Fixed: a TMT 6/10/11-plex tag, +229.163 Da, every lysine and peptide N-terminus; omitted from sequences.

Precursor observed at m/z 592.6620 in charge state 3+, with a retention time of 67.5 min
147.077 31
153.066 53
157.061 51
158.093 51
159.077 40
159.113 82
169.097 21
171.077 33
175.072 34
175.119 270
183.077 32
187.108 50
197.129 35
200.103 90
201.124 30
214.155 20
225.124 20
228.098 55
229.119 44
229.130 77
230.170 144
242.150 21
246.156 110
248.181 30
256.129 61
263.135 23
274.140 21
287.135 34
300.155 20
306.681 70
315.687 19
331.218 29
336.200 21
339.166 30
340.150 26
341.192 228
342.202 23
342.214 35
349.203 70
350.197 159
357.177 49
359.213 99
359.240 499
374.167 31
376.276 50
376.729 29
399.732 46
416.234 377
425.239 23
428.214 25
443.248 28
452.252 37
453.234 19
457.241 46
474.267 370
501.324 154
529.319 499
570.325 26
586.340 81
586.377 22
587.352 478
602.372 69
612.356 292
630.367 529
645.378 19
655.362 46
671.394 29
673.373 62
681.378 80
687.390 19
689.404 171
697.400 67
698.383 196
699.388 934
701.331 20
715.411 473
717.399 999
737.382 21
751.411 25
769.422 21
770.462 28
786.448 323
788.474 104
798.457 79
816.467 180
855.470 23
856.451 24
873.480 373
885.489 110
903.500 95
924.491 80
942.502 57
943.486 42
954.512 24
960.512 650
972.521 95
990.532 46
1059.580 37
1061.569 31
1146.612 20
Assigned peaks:
* 175.119 = y1 +R
* 246.156 = y2 +A
* 359.240 = y3 +L
* 474.267 = y4 +D
* 587.352 = y5 +L
* 715.411 = y6 +Q
* 786.448 = y7 +A
* 873.480 = y8 +S
* 960.512 = y9 +S
* 1059.580 = y10 +V
* 1146.612 = y11 +S
* 359.213 = b1 +E
* 416.234 = b2 +G
* 529.319 = b3 +L
* 630.367 = b4 +T
* 717.399 = b5 +S
* 816.467 = b6 +V
* 903.500 = b7 +S
* 990.532 = b8 +S
* 1061.569 = b9 +A
* 158.093 = y1-NH3
* 229.130 = y2-NH3
* 342.214 = y3-NH3
* 457.241 = y4-NH3
* 570.325 = y5-NH3
* 697.400 = y6-H2O
* 698.383 = y6-NH3
* 349.203 = y6-H2O++
* 769.422 = y7-NH3
* 855.470 = y8-H2O
* 856.451 = y8-NH3
* 942.502 = y9-H2O
* 943.486 = y9-NH3
* 612.356 = b4-H2O
* 699.388 = b5-H2O
* 798.457 = b6-H2O
* 885.489 = b7-H2O
* 972.521 = b8-H2O
* 331.218 = a1
* 501.324 = a3
* 602.372 = a4
* 689.404 = a5
* 788.474 = a6
* 147.077 = SS-CO internal
* 157.061 = SS-H2O internal
* 159.077 = SA internal
* 159.113 = SV-CO internal
* 169.097 = SV-H2O internal
* 175.072 = SS internal
* 187.108 = SV internal
* 200.103 = AQ internal
* 201.124 = LD-CO internal
* 214.155 = QL-CO internal
* 229.119 = LD internal
* 242.150 = QL internal
* 256.129 = SVS-H2O internal
* 274.140 = SVS internal
* 287.135 = SAQ internal
* 300.155 = DLA internal
* 342.202 = LDL internal
* 357.177 = QLD internal
* 374.167 = SSAQ internal
* 428.214 = AQLD internal
* 230.170 = whole tag
First choice: EGLTSVSSAQLDLAR
Probability: 0.99
Modified residues: only the fixed ones; Molecular formula: C72[13C]4H131N20[15N]O27; Monoisotopic mass: 1774.9628 Da; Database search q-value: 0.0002; From protein: Eukaryotic translation initiation factor 3 subunit M (eIF3m, Q7JVI3); Residues: 367-381; Protein's organism: Drosophila melanogaster; Observed mass: 1774.964 Da; Residues whose order the peaks leave open: none

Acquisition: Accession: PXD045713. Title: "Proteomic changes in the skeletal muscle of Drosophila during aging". The sample is from Drosophila melanogaster. The sample: run type: fraction series; strain: w1118; material: thorax (skeletal muscle), male; mixed conditions: age 1 week and 8 weeks; fraction: 14. Peptides were generated by digestion with trypsin. Mass spectrometer Orbitrap Fusion, fragmentation HCD.